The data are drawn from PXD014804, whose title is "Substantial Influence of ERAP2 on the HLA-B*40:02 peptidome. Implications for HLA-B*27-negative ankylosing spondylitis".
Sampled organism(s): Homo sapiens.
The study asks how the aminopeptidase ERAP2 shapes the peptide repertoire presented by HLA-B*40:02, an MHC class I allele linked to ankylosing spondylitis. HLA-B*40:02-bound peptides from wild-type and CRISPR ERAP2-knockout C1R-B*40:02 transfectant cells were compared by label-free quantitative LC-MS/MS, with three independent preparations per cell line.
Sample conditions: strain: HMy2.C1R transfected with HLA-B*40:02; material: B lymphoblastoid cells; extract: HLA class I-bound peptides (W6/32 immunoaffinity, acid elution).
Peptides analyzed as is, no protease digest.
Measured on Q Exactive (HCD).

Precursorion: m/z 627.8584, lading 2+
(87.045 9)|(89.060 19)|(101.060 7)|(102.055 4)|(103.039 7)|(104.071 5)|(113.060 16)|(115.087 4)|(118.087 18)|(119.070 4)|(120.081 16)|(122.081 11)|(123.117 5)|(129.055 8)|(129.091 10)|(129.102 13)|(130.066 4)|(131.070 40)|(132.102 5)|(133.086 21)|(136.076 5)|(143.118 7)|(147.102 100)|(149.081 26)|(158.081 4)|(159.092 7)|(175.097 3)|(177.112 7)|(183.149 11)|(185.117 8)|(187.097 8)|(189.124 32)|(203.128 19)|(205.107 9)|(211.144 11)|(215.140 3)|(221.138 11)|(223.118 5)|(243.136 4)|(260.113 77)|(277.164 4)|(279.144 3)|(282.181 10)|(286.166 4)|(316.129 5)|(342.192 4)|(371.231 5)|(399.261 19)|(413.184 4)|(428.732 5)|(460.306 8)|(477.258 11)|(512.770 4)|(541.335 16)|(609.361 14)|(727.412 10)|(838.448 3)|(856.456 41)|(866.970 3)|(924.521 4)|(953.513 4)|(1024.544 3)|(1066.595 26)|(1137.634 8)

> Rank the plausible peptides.
KELGIWEPLAV, 0.99

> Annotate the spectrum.
imm(E) 102.055, y1+ 118.087, imm(W) 159.092, y2+ 189.124, int(PLA) 282.181, b3+ 371.231, y4+ 399.261, int(WEP) 413.184, b7++ 428.732, b8++ 477.258, b5+ 541.335, b6+ 727.412, b7-H2O+ 838.448, b7+ 856.456, b8+ 953.513, b9+ 1066.595, b10+ 1137.634

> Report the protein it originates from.
T-complex protein 1 subunit gamma (CCT3, P49368), residues 491 to 501.

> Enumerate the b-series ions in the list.
b3, b5, b6, b7, b8, b9 and b10.